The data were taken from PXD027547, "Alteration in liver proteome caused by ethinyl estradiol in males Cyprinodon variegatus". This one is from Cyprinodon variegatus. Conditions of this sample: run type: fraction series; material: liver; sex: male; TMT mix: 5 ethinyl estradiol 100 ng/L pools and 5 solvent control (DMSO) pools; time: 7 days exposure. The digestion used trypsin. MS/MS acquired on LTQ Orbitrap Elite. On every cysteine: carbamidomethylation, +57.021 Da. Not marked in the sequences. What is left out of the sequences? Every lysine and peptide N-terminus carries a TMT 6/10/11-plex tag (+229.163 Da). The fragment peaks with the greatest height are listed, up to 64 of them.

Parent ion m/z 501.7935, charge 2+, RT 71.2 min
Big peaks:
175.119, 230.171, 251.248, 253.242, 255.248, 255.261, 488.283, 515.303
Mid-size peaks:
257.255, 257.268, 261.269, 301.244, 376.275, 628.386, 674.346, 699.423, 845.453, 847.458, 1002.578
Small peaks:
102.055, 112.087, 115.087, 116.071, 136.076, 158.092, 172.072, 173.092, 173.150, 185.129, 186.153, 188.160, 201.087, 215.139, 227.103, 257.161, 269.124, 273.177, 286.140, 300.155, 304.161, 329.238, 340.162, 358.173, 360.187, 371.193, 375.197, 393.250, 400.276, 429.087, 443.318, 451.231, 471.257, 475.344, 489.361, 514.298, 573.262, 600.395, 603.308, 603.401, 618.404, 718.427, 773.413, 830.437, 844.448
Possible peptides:
* VADIAER 99%
Mods: only the fixed ones
Precursor error: +1.6 ppm
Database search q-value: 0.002
Source protein: Alanine--glyoxylate aminotransferase (A0A3Q2FHK7)
Taxon: Cyprinodon variegatus
Neutral mass: 1001.572 Da
Order not shown by the fragments: none
Assigned peaks: immonium E (102.055), immonium R-NH3 (112.087), y1-NH3 (158.092), y1 (175.119), tag ion (230.171), internal ADI (300.155), a1 (301.244), y2 (304.161), b1 (329.238), y3-NH3 (358.173), internal ADIA (371.193), y3 (375.197), b2 (400.276), y4-NH3 (471.257), y4 (488.283), b3 (515.303), a4 (600.395), y5 (603.308), b4 (628.386), y6 (674.346), b5 (699.423), precursor (1002.578)